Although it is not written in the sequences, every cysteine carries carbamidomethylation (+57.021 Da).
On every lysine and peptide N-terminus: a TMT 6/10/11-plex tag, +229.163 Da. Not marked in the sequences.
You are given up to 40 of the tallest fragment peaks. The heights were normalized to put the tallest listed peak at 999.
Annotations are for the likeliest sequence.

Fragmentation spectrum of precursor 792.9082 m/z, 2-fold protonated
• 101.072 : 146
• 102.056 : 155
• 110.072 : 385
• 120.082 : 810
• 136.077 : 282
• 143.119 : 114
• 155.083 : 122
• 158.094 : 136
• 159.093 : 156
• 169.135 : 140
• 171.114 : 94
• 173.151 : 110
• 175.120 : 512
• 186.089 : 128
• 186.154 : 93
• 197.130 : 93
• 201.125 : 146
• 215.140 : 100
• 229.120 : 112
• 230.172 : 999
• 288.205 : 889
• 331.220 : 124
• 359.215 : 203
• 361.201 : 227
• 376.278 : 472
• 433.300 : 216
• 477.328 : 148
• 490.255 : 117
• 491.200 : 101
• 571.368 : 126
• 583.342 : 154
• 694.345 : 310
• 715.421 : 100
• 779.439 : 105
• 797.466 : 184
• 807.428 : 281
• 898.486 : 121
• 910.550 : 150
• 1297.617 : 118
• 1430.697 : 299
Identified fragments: 175.120 -> y1 +R | 288.205 -> y2 +L | 359.215 -> b1 +E | 490.255 -> b2 +M | 694.345 -> b4 +FG | 807.428 -> b5 +L | 1297.617 -> b9 | 158.094 -> y1-NH3 | 331.220 -> a1 | 779.439 -> a5 | 491.200 -> PMFD internal | 102.056 -> Imm-E | 120.082 -> Imm-F | 230.172 -> cleaved tag
Candidate: EMFGLPMFDLR (99%)
Formula: C70[13C]4H114N15[15N]O18S2; Monoisotopic mass: 1583.8043 Da; Precursor mass error: -1.5 ppm; Cleavages seen: 6 of 10; Order not shown by the fragments: F3-G4, P6-D9

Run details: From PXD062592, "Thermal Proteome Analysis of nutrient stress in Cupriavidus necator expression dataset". The origin of the sample is Cupriavidus necator H16. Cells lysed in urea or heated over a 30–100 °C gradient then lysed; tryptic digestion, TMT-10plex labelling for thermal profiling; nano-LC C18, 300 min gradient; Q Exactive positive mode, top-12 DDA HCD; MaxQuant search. Recorded for this sample: strain: H16; material: cells. The protease here was trypsin. Measurements were performed with Q Exactive as the instrument. These are deconvoluted peaks, so an ion of higher charge, the precursor included, can appear at its 1+ m/z.